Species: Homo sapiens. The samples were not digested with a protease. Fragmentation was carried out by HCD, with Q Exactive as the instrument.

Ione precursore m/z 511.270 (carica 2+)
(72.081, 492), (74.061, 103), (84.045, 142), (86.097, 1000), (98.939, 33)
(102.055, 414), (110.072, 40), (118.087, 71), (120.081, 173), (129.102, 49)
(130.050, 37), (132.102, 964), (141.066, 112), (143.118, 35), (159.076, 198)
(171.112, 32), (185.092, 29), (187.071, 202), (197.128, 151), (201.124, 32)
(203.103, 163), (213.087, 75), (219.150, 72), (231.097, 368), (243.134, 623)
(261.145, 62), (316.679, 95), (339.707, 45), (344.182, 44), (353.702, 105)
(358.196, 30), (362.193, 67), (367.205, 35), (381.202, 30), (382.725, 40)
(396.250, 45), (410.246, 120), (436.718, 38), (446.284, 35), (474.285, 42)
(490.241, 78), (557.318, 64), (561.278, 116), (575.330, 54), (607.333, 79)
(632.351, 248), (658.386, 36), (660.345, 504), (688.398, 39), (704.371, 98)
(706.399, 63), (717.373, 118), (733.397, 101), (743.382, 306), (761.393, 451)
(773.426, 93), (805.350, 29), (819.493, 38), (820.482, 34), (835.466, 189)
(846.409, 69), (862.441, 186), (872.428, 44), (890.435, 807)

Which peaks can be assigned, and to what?
  132.102 y1
  261.145 y2
  362.193 y3
  688.398 y6
  835.466 y7
  187.071 b2
  490.241 b4
  561.278 b5
  660.345 b6
  761.393 b7
  381.202 b7²⁺
  890.435 b8
  243.134 y2-H2O
  344.182 y3-H2O
  743.382 b7-H2O
  872.428 b8-H2O
  436.718 b8-H2O²⁺
  159.076 a2
  632.351 a6
  733.397 a7
  862.441 a8
  143.118 internal-AV-CO
  171.112 internal-AV
  201.124 internal-VT
  203.103 internal-TE-CO
  213.087 internal-TE-H2O
  231.097 internal-TE
  474.285 internal-FRAV
  72.081 imm(V)
  74.061 imm(T)
  84.045 imm(E-H2O)
  86.097 imm(L/I)
  102.055 imm(E)
  120.081 imm(F)

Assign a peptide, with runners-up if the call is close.
GEFRAVTEL (confidence 99%)